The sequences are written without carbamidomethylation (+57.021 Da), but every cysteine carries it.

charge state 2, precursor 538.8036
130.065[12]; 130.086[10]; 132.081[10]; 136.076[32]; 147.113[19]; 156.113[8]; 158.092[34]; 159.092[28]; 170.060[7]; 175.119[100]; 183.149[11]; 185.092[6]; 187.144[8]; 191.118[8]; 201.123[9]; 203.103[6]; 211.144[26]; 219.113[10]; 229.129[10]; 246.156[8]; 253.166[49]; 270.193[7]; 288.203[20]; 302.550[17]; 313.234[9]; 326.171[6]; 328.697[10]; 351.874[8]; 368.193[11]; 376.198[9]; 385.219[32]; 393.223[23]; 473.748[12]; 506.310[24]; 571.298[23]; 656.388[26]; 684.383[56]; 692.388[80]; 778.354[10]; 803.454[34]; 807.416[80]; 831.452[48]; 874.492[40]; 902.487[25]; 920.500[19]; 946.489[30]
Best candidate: LRDWLFAR 99%
Modified residues: none; Precursor error: -0.0 ppm; Bond coverage: 6 of 7; From protein: leucine--tRNA ligase (KK1_004565, A0A151STX5); Taxon: Cajanus cajan; Neutral mass: 1075.593 Da
Fragment assignments: 175.119 [y1]; 807.416 [y6]; 692.388 [y5]; 684.383 [b5]; 253.166 [b2-17]; 831.452 [b6]; 874.492 [a7]; 803.454 [a6]; 158.092 [y1-17]; 385.219 [b3]; 946.489 [y7-17]; 159.092 [imm W]; 656.388 [a5]; 902.487 [b7]; 506.310 [y4]; 571.298 [b4]; 393.223 [y3]; 473.748 [y7-17^2]; 368.193 [b3-17]; 219.113 [internal FA]; 229.129 [y2-17]; 376.198 [y3-17]; 191.118 [internal FA-28]; 246.156 [y2]; 270.193 [b2]

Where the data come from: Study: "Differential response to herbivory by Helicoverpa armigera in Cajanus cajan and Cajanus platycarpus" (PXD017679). Source organism: Cajanus cajan. Protease used: trypsin. The spectra were recorded on Q Exactive HF.